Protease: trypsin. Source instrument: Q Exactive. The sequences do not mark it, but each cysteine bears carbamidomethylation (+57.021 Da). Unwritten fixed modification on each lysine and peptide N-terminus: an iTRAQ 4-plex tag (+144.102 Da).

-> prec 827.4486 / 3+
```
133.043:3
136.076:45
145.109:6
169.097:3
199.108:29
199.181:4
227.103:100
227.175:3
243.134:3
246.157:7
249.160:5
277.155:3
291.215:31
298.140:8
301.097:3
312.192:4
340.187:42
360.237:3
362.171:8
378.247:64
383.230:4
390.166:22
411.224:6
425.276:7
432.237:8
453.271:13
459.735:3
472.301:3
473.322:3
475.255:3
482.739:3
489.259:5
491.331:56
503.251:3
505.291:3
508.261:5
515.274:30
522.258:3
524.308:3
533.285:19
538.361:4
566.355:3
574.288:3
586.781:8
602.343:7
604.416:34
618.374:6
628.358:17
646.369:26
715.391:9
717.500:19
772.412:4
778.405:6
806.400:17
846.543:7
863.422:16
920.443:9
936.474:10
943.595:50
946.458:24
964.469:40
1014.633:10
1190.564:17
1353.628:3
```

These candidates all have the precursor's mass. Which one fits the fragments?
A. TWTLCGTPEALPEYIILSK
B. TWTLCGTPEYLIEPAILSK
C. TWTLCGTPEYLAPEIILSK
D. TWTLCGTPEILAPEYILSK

Candidate C: TWTLCGTPEYLAPEIILSK. Tally of matched b and y ions: 13 for A, 14 for B, 18 for C and 12 for D.

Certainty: very high
Fragment ions:
* 133.043 = imm. C(cam)
* 136.076 = imm. Y
* 145.109 = tag ion
* 169.097 = int(AP)
* 199.108 = int(TP)
* 199.181 = int(II-CO)
* 227.103 = int(PE)
* 227.175 = int(II)
* 243.134 = int(EI)
* 246.157 = b1
* 249.160 = int(YL-CO)
* 277.155 = int(YL)
* 291.215 = y1
* 298.140 = int(APE)
* 340.187 = int(PEI)
* 360.237 = y2-H2O
* 378.247 = y2
* 390.166 = int(PEY)
* 411.224 = int(LAPE)
* 432.237 = b2
* 453.271 = int(PEII)
* 472.301 = y7 2+
* 473.322 = y3-H2O
* 491.331 = y3
* 503.251 = int(PEYL)
* 505.291 = a3
* 515.274 = b3-H2O
* 533.285 = b3
* 566.355 = int(PEIIL)
* 574.288 = int(PEYLA)
* 604.416 = y4
* 618.374 = a4
* 628.358 = b4-H2O
* 646.369 = b4
* 717.500 = y5
* 778.405 = a5
* 806.400 = b5
* 846.543 = y6
* 863.422 = b6
* 936.474 = a7
* 943.595 = y7
* 946.458 = b7-H2O
* 964.469 = b7
* 1014.633 = y8
* 1190.564 = b9
* 1353.628 = b10